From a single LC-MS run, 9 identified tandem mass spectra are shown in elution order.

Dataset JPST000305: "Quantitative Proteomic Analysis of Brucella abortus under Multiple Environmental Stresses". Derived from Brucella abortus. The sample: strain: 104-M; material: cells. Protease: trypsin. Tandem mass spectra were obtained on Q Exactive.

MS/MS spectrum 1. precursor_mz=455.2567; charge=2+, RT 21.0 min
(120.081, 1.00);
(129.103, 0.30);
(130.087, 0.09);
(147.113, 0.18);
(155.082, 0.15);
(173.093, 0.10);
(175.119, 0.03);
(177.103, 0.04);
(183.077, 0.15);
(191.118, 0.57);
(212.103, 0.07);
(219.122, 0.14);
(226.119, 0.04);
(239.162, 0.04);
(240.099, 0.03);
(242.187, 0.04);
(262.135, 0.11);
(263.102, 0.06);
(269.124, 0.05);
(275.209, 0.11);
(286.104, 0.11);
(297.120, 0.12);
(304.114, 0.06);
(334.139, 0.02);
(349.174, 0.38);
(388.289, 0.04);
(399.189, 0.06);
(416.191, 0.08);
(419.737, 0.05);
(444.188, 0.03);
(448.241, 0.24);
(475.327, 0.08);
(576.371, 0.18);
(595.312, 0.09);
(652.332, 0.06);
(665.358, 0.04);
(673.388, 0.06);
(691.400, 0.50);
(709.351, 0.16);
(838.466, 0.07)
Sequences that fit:
  AFDTSLKK | high
Peak assignments: Imm-F at 120.08; y1-H2O at 129.10; y1-NH3 at 130.09; y1 at 147.11; a2 at 191.12; int(LK) at 242.19; int(FD) at 263.10; y2 at 275.21; int(DTS-H2O) at 286.10; int(DTS) at 304.11; b3 at 334.14; y3 at 388.29; y7++ at 419.74; y4 at 475.33; y5 at 576.37; y6-H2O at 673.39; y6 at 691.40; y7 at 838.47
Apparently also in the isolation window: EAGGFVSDK (2+, m/z 455.22): y3 at 349.17; y4 at 448.24; y5 at 595.31; y6 at 652.33; y7 at 709.35

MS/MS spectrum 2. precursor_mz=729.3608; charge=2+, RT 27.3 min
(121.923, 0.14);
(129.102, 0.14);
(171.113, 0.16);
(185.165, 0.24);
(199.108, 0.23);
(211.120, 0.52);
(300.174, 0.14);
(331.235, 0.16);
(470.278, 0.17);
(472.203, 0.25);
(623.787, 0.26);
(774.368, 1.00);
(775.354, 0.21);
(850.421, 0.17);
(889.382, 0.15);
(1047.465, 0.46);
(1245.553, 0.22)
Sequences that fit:
  VLPTSADPAENESK | fairly high
Peak assignments: y1-H2O at 129.10; int(PT-CO) at 171.11; a2 at 185.17; int(PT) at 199.11; y9-NH3++ at 472.20; y7 at 774.37; y8 at 889.38; y10 at 1047.47; y12 at 1245.55

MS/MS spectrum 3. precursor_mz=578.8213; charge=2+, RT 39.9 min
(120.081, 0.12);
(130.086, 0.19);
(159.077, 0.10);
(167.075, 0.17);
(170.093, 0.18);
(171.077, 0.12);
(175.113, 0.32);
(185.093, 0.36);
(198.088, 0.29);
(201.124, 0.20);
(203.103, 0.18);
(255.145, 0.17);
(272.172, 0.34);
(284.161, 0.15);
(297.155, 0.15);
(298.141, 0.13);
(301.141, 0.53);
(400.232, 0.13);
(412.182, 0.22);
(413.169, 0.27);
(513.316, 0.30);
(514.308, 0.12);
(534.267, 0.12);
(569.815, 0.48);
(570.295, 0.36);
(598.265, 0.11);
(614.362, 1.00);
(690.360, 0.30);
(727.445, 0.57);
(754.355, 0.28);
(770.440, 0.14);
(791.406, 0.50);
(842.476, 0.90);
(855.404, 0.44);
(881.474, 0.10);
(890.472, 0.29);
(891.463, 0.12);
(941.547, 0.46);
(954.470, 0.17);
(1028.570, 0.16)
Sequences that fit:
  QSVDITLQPR | high
Peak assignments: b2-H2O at 198.09; y2-NH3 at 255.15; y2 at 272.17; b3-H2O at 297.16; b3-NH3 at 298.14; y3 at 400.23; b4-H2O at 412.18; b4-NH3 at 413.17; y4 at 513.32; precursor-H2O++ at 569.82; y5 at 614.36; y6 at 727.45; y7 at 842.48; y8 at 941.55; y9 at 1028.57

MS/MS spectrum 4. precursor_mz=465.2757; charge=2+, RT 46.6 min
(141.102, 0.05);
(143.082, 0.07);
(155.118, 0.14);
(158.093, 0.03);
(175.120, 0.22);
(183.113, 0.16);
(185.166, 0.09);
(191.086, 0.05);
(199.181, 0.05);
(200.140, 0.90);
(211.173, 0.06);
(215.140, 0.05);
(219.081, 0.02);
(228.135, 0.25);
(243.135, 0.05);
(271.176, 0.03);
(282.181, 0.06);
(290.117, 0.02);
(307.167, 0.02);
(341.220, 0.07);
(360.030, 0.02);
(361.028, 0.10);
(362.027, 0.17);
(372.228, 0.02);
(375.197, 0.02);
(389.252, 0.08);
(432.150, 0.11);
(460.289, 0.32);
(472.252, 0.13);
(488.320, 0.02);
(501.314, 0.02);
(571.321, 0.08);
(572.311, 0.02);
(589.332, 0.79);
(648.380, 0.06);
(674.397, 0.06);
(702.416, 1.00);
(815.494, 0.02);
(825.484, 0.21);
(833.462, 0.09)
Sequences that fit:
  NLIEATLR | high
Peak assignments: y1-NH3 at 158.09; y1 at 175.12; a2 at 200.14; int(TL) at 215.14; b2 at 228.14; int(IE) at 243.14; y2-NH3 at 271.18; b3 at 341.22; y3-NH3 at 372.23; y3 at 389.25; y4 at 460.29; y5-H2O at 571.32; y5-NH3 at 572.31; y5 at 589.33; y6 at 702.42; y7 at 815.49

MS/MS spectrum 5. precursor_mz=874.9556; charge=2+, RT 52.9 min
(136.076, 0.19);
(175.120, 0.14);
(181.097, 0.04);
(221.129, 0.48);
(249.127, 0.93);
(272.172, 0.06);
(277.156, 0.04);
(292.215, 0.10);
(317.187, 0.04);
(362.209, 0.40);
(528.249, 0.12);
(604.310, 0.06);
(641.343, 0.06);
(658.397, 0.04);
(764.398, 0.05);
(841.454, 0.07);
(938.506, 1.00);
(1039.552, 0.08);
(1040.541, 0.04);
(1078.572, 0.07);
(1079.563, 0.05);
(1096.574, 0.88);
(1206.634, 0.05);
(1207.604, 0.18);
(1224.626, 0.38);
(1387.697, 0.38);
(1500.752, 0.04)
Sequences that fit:
  TFLYQGTPSLLTHDR | high
Peak assignments: Imm-Y at 136.08; y1 at 175.12; a2 at 221.13; b2 at 249.13; int(LY) at 277.16; b3 at 362.21; y4 at 528.25; y11-NH3++ at 604.31; y5 at 641.34; y7 at 841.45; y8 at 938.51; y9 at 1039.55; y10-H2O at 1078.57; y10-NH3 at 1079.56; y10 at 1096.57; y11-H2O at 1206.63; y11-NH3 at 1207.60; y11 at 1224.63; y12 at 1387.70; y13 at 1500.75

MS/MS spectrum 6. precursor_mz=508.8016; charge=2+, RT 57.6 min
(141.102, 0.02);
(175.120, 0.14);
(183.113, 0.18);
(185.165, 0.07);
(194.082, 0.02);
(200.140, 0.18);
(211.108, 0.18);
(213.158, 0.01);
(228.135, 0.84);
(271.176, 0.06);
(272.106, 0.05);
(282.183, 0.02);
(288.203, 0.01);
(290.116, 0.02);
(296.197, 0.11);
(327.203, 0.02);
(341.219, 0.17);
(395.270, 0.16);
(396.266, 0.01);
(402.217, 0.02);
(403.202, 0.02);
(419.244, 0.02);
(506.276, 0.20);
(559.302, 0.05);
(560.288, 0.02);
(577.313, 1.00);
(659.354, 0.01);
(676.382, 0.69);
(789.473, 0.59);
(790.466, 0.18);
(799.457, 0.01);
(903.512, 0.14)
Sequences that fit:
  LNLVASMIR | high
Peak assignments: y1 at 175.12; int(LV-CO) at 185.17; a2 at 200.14; b2-NH3 at 211.11; int(LV) at 213.16; b2 at 228.14; y2-NH3 at 271.18; int(ASM-H2O) at 272.11; y2 at 288.20; int(ASM) at 290.12; int(NLV) at 327.20; b3 at 341.22; y3-NH3 at 402.22; int(ASMI) at 403.20; y3 at 419.24; y4 at 506.28; y5-H2O at 559.30; y5-NH3 at 560.29; y5 at 577.31; y6-NH3 at 659.35; y6 at 676.38; y7 at 789.47; y8 at 903.51

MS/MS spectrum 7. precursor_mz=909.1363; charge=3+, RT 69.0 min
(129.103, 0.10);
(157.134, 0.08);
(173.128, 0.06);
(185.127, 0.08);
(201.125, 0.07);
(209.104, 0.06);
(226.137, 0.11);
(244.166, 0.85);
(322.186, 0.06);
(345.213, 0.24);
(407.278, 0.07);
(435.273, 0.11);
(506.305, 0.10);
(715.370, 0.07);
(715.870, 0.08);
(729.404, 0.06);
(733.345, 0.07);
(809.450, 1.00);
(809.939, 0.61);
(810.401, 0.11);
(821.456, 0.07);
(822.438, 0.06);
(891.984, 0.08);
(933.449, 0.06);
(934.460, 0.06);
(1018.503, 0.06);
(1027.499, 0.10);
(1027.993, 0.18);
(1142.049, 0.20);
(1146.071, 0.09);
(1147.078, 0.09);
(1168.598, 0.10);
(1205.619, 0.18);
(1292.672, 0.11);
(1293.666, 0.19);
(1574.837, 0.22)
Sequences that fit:
  ALLHASEVFAEAGHSFDTLGVEVTPK | fairly high
Peak assignments: y1-H2O at 129.10; a2 at 157.13; b2 at 185.13; int(HA) at 209.10; y2 at 244.17; int(LHA) at 322.19; y3 at 345.21; a4 at 407.28; b4 at 435.27; b5 at 506.31; y13++ at 715.37; y13++ isotope at 715.87; y7 at 729.40; b8 at 821.46; b18-H2O++ at 933.45; b20-H2O++ at 1018.50; b20++ at 1027.50; b20++ isotope at 1027.99; y22++ at 1146.07; b11 at 1168.60; y11 at 1205.62; y12 at 1292.67

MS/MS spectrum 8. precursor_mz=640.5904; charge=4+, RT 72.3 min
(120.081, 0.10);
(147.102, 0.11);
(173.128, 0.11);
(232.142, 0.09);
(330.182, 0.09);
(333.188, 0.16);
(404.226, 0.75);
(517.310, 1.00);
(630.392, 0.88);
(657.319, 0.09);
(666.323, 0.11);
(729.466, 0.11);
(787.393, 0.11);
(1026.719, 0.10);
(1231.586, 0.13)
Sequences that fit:
  VTFEPVKGGDAETLEADAVLIATGR | fairly high
Peak assignments: Imm-F at 120.08; a2 at 173.13; y2 at 232.14; b3-H2O at 330.18; y3 at 333.19; y4 at 404.23; y5 at 517.31; y6 at 630.39; b13-H2O++ at 657.32; b13++ at 666.32; y7 at 729.47; b15++ at 787.39

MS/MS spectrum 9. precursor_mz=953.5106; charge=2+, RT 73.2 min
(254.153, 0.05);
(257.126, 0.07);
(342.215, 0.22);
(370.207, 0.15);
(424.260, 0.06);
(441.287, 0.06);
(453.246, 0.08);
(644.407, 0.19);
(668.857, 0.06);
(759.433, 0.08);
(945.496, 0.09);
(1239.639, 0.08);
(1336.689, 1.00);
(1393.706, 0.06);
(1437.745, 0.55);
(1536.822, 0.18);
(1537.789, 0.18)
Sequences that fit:
  AGAGLVTPFFADDAITLAR | fairly high
Peak assignments: b4 at 257.13; y3-NH3 at 342.22; b5 at 370.21; y6 at 644.41; y12++ at 668.86; y7 at 759.43; y9 at 945.50; y11 at 1239.64; y12 at 1336.69; y13 at 1437.75; y14 at 1536.82